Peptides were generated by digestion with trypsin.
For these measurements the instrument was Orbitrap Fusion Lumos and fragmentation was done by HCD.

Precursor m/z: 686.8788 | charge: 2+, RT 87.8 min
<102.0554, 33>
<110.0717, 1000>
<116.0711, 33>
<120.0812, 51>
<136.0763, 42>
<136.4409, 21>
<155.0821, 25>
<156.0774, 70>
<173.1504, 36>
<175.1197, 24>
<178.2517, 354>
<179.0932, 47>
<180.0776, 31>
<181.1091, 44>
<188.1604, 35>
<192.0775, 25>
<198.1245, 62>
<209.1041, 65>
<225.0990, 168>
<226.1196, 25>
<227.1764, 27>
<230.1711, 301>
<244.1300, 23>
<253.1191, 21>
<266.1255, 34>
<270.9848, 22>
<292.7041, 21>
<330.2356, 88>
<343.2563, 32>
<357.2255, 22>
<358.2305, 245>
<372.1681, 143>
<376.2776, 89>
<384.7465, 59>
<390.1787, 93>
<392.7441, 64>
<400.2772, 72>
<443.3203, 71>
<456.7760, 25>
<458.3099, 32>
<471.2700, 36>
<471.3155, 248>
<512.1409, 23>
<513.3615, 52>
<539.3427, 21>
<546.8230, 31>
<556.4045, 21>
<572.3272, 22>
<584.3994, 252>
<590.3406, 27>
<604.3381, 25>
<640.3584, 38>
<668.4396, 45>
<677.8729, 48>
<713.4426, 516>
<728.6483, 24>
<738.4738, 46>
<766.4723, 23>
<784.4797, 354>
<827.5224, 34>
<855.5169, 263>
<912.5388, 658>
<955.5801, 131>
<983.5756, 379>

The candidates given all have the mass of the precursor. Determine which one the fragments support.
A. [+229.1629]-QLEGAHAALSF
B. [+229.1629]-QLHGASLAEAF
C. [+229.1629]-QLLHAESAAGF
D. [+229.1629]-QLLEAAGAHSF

D, peptide [+229.1629]-QLLEAAGAHSF. Matched b and y ions by option: 4 for A, 3 for B, 4 for C and 11 for D.

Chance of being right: 99%
Ion assignments: 102.0554 E immonium, 110.0717 H immonium, 120.0812 F immonium, 181.1091 AH-CO internal, 209.1041 AH internal, 225.0990 HS internal, 227.1764 LL internal, 230.1711 whole tag, 253.1191 y2, 266.1255 GAH internal, 330.2356 a1, 358.2305 b1, 372.1681 y3-H2O, 390.1787 y3, 443.3203 a2, 471.3155 b2, 556.4045 a3, 584.3994 b3, 604.3381 b10²⁺, 677.8729 precursor-H2O²⁺, 713.4426 b4, 766.4723 b5-H2O, 784.4797 b5, 827.5224 a6, 855.5169 b6, 912.5388 b7, 955.5801 a8, 983.5756 b8